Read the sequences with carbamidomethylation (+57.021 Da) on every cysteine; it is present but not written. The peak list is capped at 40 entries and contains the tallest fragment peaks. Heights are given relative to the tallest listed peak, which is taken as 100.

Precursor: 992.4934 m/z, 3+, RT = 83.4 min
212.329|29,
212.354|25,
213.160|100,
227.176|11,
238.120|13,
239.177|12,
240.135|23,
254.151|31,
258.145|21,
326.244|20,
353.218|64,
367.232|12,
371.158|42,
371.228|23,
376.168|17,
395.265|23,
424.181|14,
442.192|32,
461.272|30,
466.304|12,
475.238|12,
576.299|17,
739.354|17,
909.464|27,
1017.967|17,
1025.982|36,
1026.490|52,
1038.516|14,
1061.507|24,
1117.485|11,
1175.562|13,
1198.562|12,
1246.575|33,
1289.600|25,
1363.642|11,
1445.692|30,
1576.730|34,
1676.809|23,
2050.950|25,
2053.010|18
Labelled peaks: b2 at 213.160; y17++ isotope at 1026.490; y17++ at 1025.982; y13 at 1576.730; y22++ at 1246.575; internal PSADA at 442.192; y12 at 1445.692; y4 at 461.272; y7 at 909.464; y17 at 2050.950; y10 at 1289.600; y18++ at 1061.507; b4-H2O at 395.265; b3 at 326.244; y6 at 739.354; y5 at 576.299; internal PMF at 376.168; y8 at 1038.516; y9 at 1175.562; internal PMFV at 475.238; b5-H2O at 466.304; internal II at 227.176
Peptide: VIISAPSADAPMFVMGVNHEK(+42.01)YDNSLK - 99%
Mass error: +0.5 ppm
Matched intensity: 60%
Cleavages seen: 14 of 26
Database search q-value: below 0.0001
Protein's organism: Homo sapiens
Precursor neutral mass: 2974.458 Da
Stretches of unproven order: V1-I2, S4-A5, P6-D9, P11-V14, G16-V17, N24-K27

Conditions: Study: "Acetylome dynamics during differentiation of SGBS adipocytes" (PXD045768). In terms of species, the sample is from Homo sapiens. Sample details: strain: SGBS; material: differentiating adipocytes (cells); treatment: adipogenic differentiation; extract: acetyl-lysine immunoaffinity enriched peptides. Protein cleavage by trypsin. Tandem mass spectra were obtained on Q Exactive HF.